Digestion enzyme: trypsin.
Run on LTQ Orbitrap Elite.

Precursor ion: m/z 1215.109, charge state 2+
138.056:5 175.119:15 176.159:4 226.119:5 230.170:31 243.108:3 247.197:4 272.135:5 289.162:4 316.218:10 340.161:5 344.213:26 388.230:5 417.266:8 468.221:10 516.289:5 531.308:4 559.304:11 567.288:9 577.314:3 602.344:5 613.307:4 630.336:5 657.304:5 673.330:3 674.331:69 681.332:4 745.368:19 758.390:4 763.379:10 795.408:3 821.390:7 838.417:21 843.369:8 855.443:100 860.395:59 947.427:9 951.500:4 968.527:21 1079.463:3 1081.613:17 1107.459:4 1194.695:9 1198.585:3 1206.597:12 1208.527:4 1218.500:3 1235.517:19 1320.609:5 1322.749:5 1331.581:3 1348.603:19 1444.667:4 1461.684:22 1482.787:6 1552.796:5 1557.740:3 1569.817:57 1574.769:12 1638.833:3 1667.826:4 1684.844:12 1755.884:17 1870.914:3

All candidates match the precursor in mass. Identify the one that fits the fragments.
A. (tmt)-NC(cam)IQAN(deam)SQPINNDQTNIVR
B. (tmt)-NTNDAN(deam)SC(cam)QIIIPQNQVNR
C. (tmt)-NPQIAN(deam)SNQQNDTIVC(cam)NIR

(tmt)-NTNDAN(deam)SC(cam)QIIIPQNQVNR, labeled B. Ion types: b and y; matched: 3 for A, 27 for B and 2 for C.

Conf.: very strong
Peak annotations: 175.119 = y1 | 289.162 = y2 | 388.230 = y3 | 516.289 = y4 | 630.336 = y5 | 758.390 = y6 | 855.443 = y7 | 968.527 = y8 | 1081.613 = y9 | 1194.695 = y10 | 1322.749 = y11 | 1482.787 = y12 | 1569.817 = y13 | 1684.844 = y14 | 1755.884 = y15 | 1870.914 = y16 | 344.213 = b1 | 559.304 = b3 | 674.331 = b4 | 745.368 = b5 | 860.395 = b6 | 947.427 = b7 | 1107.459 = b8 | 1235.517 = b9 | 1348.603 = b10 | 1461.684 = b11 | 1574.769 = b12 | 272.135 = y2-NH3 | 613.307 = y5-NH3 | 838.417 = y7-NH3 | 951.500 = y8-NH3 | 1552.796 = y13-NH3 | 1667.826 = y14-NH3 | 657.304 = b4-NH3 | 843.369 = b6-NH3 | 1218.500 = b9-NH3 | 1331.581 = b10-NH3 | 1444.667 = b11-NH3 | 1557.740 = b12-NH3 | 316.218 = a1 | 417.266 = a2 | 531.308 = a3 | 1079.463 = a8 | 1320.609 = a10 | 1206.597 = prec-NH3^2+ | 226.119 = int. PQ | 243.108 = int. QN | 340.161 = int. PQN | 468.221 = int. PQNQ | 567.288 = int. PQNQV | 681.332 = int. PQNQVN | 230.170 = whole tag